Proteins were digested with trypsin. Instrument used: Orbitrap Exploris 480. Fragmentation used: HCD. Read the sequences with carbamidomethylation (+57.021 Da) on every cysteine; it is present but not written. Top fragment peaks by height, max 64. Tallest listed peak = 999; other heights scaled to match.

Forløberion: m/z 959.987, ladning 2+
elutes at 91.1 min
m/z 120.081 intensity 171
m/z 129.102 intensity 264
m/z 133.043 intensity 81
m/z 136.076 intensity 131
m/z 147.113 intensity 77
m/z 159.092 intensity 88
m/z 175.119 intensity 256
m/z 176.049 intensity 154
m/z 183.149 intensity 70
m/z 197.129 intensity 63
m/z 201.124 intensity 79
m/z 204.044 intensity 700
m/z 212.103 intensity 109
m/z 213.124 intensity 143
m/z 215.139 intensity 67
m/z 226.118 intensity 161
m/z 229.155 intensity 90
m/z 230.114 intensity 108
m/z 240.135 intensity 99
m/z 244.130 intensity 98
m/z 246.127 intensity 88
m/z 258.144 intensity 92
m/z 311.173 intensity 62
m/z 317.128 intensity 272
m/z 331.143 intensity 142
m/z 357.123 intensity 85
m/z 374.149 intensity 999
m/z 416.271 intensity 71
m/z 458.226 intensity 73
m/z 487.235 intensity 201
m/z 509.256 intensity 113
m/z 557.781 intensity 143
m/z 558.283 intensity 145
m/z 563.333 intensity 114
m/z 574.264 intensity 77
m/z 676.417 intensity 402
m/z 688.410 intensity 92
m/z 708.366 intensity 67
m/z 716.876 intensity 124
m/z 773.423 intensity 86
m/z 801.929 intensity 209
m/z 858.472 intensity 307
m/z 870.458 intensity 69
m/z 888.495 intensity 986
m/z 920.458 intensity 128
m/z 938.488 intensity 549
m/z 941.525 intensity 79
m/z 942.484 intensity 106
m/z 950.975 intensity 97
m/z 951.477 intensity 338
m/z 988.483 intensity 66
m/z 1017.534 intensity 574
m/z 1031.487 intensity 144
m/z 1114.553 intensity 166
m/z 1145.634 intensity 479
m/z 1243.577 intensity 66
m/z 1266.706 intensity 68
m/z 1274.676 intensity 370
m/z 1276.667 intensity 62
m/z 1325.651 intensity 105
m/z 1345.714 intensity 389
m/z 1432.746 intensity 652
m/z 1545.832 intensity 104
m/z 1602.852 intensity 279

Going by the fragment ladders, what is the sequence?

At charge 2+, a precursor m/z of 959.987 gives a neutral mass of 1917.959 Da.

y ions in order from the C-terminus, measured from water plus a proton (19.018):
y1 175.119: +156.101 = R
y(n) 563.333: +388.214 = a gap of unknown composition
y(n) 676.417: +113.084 = L/I
y(n) 888.495: +212.078 = a gap (could be D + P, in either order)
y(n) 1017.534: +129.039 = E
y(n) 1145.634: +128.100 = K
y(n) 1274.676: +129.042 = E
y(n) 1345.714: +71.038 = A
y(n) 1432.746: +87.032 = S
y(n) 1545.832: +113.086 = L/I
y(n) 1602.852: +57.020 = G
From the last y ion to the whole peptide (MH+): 316.11 = a gap (could be C(+57.02) + R, in either order)

b ladder as read from the N-terminus, with a proton (1.007) as the base:
b1 204.044: +203.037 = C(+57.02) with the terminal +43.01
b2 317.128: +113.084 = L/I
b3 374.149: +57.021 = G
b4 487.235: +113.086 = L/I
b5 574.264: +87.029 = S
b(n) 1031.487: +457.223 = a gap of unknown composition

Partial sequence: (+43.01)-CLGLSAEKE[212.078]L[388.214]R. I and L are not distinguished.

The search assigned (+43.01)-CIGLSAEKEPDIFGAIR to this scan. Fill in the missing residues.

212.078: PD, 212.080 by calculation
388.214: FGAI, 388.211 by calculation
Calculated mass 1917.962 Da; observed 1917.959 Da.

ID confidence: good
Peak assignments:
m/z 175.119: y1
m/z 563.333: y5
m/z 676.417: y6
m/z 888.495: y8
m/z 1017.534: y9
m/z 1145.634: y10
m/z 1274.676: y11
m/z 1345.714: y12
m/z 1432.746: y13
m/z 716.876: y13²⁺
m/z 1545.832: y14
m/z 773.423: y14²⁺
m/z 1602.852: y15
m/z 801.929: y15²⁺
m/z 858.472: y16²⁺
m/z 204.044: b1
m/z 317.128: b2
m/z 374.149: b3
m/z 487.235: b4
m/z 574.264: b5
m/z 1031.487: b9
m/z 708.366: y13-NH3²⁺
m/z 176.049: a1
m/z 951.477: prec-NH3²⁺
m/z 201.124: int LS
m/z 240.135: int EK-H2O
m/z 258.144: int EK
m/z 458.226: int AEKE
m/z 120.081: immonium F
m/z 133.043: immonium C(cam)